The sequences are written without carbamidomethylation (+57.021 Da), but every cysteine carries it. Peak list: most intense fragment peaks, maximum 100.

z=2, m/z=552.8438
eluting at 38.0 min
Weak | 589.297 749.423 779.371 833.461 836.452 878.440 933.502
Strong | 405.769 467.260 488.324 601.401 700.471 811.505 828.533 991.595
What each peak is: 405.769 y7-H2O 2+, 488.324 y4, 601.401 y5, 700.471 y6, 811.505 y7-NH3, 828.533 y7, 991.595 y8
Rank 1: IYQVLTVLR
Probability: 99%
Competing matches: n/a
Mods: none | Elemental formula: C52H89N13O13 | Calculated monoisotopic mass: 1103.6703 Da | Precursor error: +2.5 ppm | Matched intensity: 85% | Bond coverage: 5 of 8 | Observed mass: 1103.673 Da

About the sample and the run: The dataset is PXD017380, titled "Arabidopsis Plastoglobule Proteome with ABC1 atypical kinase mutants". Biological source: Arabidopsis thaliana. The sample: strain: Col-0; time: 2.5 weeks growth; medium: soil, 16 hour photoperiod. The protease here was trypsin. Tandem mass spectra were obtained on Q Exactive.